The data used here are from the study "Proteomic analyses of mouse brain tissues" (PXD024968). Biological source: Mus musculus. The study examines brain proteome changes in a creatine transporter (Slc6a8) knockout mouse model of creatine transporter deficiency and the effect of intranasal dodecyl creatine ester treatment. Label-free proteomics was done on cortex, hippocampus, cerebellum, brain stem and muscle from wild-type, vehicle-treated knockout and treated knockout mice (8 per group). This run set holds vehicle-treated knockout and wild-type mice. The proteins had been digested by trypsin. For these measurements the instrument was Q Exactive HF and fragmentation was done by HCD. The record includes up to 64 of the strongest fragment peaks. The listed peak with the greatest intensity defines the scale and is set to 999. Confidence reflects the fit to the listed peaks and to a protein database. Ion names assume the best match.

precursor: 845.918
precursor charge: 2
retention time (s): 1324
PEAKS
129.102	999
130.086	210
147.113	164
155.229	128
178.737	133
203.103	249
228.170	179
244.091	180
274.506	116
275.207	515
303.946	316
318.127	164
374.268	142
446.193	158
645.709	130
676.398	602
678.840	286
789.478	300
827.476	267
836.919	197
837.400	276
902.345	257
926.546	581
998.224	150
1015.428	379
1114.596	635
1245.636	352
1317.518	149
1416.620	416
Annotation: y1 147.113 | y2 275.207 | y6 676.398 | y7 789.478 | y8 926.546 | y10 1114.596 | y11 1245.636 | b2 203.103 | b3 318.127 | b4 446.193 | b8 902.345 | b9 1015.428 | b13 1416.620 | y1-H2O 129.102 | y1-NH3 130.086 | y12-NH3++ 678.840 | precursor-H2O++ 836.919 | precursor-NH3++ 837.400 | VK internal 228.170 | DQ internal 244.091
Call: TTDQMGMHISSQVKK
Probability correct: 99%
Modified residues: none; Theoretical neutral mass: 1689.8178 Da; Share of listed intensity explained: 82%; Backbone bonds with an ion: 9 of 14; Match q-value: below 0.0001; Protein match: Titin (Ttn, A2ASS6); Protein positions: 780-794; Order not shown by the fragments: G6-M7, S10-V13